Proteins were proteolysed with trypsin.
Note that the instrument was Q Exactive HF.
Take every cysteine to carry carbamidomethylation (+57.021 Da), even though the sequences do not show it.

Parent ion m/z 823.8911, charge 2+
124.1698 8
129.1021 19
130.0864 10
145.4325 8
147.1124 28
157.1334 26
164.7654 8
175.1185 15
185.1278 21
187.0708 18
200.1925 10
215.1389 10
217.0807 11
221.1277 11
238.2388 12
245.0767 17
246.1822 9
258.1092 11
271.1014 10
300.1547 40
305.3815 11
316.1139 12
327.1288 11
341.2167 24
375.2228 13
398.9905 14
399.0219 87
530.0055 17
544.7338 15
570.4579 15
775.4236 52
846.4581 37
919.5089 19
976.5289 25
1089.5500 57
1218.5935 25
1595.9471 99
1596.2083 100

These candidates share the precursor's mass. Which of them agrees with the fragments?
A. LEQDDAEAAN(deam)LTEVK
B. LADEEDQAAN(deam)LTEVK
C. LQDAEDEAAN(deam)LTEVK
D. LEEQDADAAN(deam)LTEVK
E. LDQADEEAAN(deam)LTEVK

B
Matched ions (b and y): 5 for A, 9 for B, 5 for C, 5 for D and 5 for E.

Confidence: very likely, 90%
Peak annotations:
129.1021: y1-H2O
130.0864: y1-NH3
147.1124: y1
157.1334: a2
185.1278: b2
246.1822: y2
258.1092: int AAN(deam)
300.1547: b3
316.1139: int ADE
375.2228: y3
775.4236: y7
846.4581: y8
1089.5500: y10
1218.5935: y11